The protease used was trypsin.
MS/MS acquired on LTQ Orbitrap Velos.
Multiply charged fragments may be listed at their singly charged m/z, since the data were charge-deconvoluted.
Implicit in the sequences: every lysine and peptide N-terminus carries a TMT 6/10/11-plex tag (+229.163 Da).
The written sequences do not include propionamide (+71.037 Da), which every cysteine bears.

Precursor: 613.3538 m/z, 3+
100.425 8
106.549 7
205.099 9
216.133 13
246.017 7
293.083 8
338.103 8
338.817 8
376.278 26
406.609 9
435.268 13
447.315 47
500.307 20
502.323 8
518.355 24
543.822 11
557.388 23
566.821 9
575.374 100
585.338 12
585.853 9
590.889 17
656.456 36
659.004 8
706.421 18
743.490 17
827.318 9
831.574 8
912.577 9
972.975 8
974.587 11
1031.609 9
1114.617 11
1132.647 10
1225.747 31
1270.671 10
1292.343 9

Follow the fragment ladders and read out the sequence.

For the precursor at m/z 613.3538 in charge state 3+, the neutral mass is 1837.040 Da.

y-ion series, C-terminus onward, starting at 19.018 (water plus a proton):
y1 376.278: +357.260 = K(+229.16)
y2 447.315: +71.037 = A
y3 518.355: +71.040 = A
y4 575.374: +57.019 = G
y5 706.421: +131.047 = M
From the final y ion to the full peptide (MH+): 1131.63 = a gap, left open

Reading from the N-terminal end, the b series starts at a proton (1.007):
b(n) 557.388: +556.381 = a gap, left open
b(n) 656.456: +99.068 = V
b(n) 743.490: +87.034 = S
b(n) 974.587: +231.097 = a gap, left open
b(n) 1031.609: +57.022 = G
b(n) 1132.647: +101.038 = T

Partial sequence: {556.381}VS{231.097}GTMGAAK.

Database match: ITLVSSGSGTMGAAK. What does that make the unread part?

556.381: [TMT6plex]-ITL, 556.379 by calculation
231.097: SGS, 231.086 by calculation
The peptide's calculated mass is 1837.038 Da.

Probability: 0.99
Explained peaks: y1 (376.278) | y2 (447.315) | y3 (518.355) | y4 (575.374) | y5 (706.421) | b3 (557.388) | b4 (656.456) | b5 (743.490) | b8 (974.587) | b9 (1031.609) | b10 (1132.647)